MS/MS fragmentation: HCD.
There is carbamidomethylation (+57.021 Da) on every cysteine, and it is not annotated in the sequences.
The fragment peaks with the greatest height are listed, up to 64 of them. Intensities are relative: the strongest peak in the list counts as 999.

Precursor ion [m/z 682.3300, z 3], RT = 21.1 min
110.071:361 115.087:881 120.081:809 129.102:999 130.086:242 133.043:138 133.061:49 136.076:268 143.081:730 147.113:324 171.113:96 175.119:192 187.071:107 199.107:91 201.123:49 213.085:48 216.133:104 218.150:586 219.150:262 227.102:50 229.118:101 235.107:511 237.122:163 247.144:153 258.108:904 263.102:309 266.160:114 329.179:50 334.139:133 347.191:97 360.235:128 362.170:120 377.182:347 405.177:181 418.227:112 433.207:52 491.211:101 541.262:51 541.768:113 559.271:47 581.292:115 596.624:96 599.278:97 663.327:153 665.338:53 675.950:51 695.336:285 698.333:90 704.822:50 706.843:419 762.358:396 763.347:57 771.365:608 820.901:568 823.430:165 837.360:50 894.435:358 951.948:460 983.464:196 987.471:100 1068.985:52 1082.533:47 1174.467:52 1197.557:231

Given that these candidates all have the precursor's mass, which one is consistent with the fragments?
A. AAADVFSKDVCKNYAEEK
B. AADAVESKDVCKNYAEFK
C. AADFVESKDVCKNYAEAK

AADFVESKDVCKNYAEAK, labeled C.

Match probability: 99%
Labelled peaks:
y1-H2O: 129.102
b3: 258.108
a2: 115.087
imm. F: 120.081
b2: 143.081
y13^2+: 771.365
y2: 218.150
y14^2+: 820.901
internal YA: 235.107
y16^2+: 951.948
y12^2+: 706.843
y13-H2O^2+: 762.358
y15^2+: 894.435
a4: 377.182
y1: 147.113
internal DF: 263.102
y6: 695.336
imm. Y: 136.076
internal FV-CO: 219.150
y1-NH3: 130.086
y10: 1197.557
y8: 983.464
b4: 405.177
y7: 823.430
internal FV: 247.144
y11^2+: 663.327
imm. C(cam): 133.043
internal ADF: 334.139
internal DFV: 362.170
y5: 581.292
y9^2+: 541.768
y4: 418.227
internal AD: 187.071
internal SK: 216.133
internal DFVE: 491.211
internal VE: 229.118
y17^2+: 987.471
y3: 347.191
y10^2+: 599.278
y15^3+: 596.624
y12-NH3^2+: 698.333
internal ADFV: 433.207
y3-H2O: 329.179
y2-NH3: 201.123
y9: 1082.533